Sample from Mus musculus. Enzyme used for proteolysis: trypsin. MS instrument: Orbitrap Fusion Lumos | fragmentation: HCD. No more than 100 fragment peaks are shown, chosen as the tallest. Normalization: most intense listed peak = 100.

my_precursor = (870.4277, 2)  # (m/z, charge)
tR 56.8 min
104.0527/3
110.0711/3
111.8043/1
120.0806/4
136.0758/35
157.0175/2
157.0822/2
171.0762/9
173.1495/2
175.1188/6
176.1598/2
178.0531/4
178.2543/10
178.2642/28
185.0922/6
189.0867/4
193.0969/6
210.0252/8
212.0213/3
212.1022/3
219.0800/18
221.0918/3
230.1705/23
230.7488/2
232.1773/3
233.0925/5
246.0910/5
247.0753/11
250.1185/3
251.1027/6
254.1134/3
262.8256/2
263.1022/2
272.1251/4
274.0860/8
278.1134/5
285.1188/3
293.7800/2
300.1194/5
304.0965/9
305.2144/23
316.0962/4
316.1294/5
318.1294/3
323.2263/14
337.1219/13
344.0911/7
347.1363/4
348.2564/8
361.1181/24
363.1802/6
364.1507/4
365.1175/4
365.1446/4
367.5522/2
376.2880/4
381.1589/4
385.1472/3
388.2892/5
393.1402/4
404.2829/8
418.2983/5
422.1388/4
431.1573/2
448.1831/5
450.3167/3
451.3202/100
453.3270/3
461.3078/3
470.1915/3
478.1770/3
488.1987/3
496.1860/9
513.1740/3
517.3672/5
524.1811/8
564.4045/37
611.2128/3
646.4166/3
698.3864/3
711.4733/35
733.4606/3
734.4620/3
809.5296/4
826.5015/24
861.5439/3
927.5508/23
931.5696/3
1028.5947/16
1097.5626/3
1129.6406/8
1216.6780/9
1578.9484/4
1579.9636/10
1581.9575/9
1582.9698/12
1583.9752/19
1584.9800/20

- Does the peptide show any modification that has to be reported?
  Yes. Modification entry: a TMTpro tag on K13.

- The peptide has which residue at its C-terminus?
  Lysine, i.e. K.

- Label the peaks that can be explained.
  * 451.3202 = y1 +K(tmtpro)
* 564.4045 = y2 +I
* 711.4733 = y3 +F
* 826.5015 = y4 +D
* 927.5508 = y5 +T
* 1028.5947 = y6 +T
* 1129.6406 = y7 +T
* 1216.6780 = y8 +S
* 247.0753 = b2 +DM
* 304.0965 = b3 +G
* 361.1181 = b4 +G
* 524.1811 = b5 +Y
* 611.2128 = b6 +S
* 219.0800 = a2
* 496.1860 = a5
* 171.0762 = int. ST-H2O
* 189.0867 = int. ST
* 193.0969 = int. GY-CO
* 221.0918 = int. GY
* 233.0925 = int. YS-H2O
* 246.0910 = int. MGG
* 251.1027 = int. YS
* 263.1022 = int. DF
* 278.1134 = int. GGY
* 300.1194 = int. TTD-H2O
* 318.1294 = int. TTD
* 364.1507 = int. TDF
* 365.1446 = int. GGYS
* 104.0527 = immonium M
* 120.0806 = immonium F
* 136.0758 = immonium Y
* 305.2144 = intact tag

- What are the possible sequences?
  DMGGYSTTTDFIK(tmtpro) - 99%

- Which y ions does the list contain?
  y1, y2, y3, y4, y5, y6, y7 and y8.

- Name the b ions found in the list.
  b2, b3, b4, b5 and b6.

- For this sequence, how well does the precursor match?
  The error is 0.0 ppm, given a calculated m/z of 870.4277.